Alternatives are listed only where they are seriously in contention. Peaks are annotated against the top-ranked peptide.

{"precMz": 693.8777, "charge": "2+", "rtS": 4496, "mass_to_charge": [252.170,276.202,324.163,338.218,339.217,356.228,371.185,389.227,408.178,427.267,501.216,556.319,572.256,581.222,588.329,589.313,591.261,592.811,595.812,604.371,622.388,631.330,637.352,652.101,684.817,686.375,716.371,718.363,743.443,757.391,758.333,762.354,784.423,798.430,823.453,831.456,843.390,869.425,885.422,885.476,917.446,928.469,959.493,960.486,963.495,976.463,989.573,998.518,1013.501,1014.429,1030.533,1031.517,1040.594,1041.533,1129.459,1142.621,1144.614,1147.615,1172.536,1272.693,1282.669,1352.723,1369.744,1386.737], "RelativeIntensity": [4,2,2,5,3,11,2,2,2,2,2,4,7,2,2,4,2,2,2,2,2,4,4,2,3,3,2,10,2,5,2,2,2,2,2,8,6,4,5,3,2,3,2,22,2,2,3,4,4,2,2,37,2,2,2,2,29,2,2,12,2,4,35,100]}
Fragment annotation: 338.218 is b3-H2O, 356.228 is b3, 427.267 is b4, 501.216 is int ELEE, 556.319 is b5, 589.313 is y5, 718.363 is y6, 798.430 is b7, 831.456 is y7, 960.486 is y8, 998.518 is b9, 1013.501 is y9-H2O, 1031.517 is y9, 1144.614 is y10, 1272.693 is y11
Best match: NKLAELEEALQ(+0.98)K
Assignment confidence: firm, 98%
Could also be: -
Elemental formula: C60H103N15O22 | Species: Homo sapiens | Observed mass: 1385.741 Da | Order not shown by the fragments: E8-A9, L10-K12

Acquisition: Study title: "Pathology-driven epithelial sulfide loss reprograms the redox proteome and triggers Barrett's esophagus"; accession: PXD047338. The biological material was derived from Homo sapiens. Sample details: material: esophageal biopsy. Cleaved with trypsin. The instrument was timsTOF Pro 2.